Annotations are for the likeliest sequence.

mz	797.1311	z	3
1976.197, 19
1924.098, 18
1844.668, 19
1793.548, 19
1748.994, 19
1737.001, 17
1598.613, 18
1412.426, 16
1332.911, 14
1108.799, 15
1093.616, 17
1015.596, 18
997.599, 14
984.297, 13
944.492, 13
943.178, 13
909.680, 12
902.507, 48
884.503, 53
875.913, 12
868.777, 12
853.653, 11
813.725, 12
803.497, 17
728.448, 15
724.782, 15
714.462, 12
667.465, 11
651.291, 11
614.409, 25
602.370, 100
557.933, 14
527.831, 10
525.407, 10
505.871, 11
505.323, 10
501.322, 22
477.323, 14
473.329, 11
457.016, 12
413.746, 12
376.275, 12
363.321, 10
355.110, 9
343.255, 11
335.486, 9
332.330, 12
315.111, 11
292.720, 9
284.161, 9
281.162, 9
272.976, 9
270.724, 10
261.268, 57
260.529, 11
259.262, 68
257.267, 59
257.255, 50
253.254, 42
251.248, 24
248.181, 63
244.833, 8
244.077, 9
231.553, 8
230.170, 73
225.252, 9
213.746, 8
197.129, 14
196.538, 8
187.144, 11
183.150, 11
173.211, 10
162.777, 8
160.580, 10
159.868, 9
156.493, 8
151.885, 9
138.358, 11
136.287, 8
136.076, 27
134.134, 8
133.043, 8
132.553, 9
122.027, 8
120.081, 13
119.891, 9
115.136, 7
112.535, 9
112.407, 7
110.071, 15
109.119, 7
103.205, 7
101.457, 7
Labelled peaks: imm. C(cam) at 133.043, cleaved tag at 230.170, b1 at 343.255, y1 at 376.275, a3 at 473.329, b3 at 501.322, y3 at 602.370, b4 at 614.409, b5 at 728.448, b7-H2O at 884.503, b7 at 902.507, b8 at 1015.596
Sequence: [TMT6plex]-LASLNSSLITLC[Carbamidomethyl]TAIPEK[TMT6plex] (99%)
Modifications: a TMT 6/10/11-plex tag on the N-terminus, carbamidomethylation on C12 and a TMT 6/10/11-plex tag on K18
Chemical formula: C100[13C]8H187N23[15N]2O32S
Monoisotopic mass: 2388.3704 Da
Precursor mass error: +0.5 ppm
From protein: Arachidonate 5-lipoxygenase (MGAL_10B062342, A0A8B6CA31)
Residues: 227-244

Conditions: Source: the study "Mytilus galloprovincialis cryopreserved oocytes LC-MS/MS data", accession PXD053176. The sample comes from Mytilus galloprovincialis. The sample was digested using trypsin. Acquisition was done on LTQ Orbitrap Elite.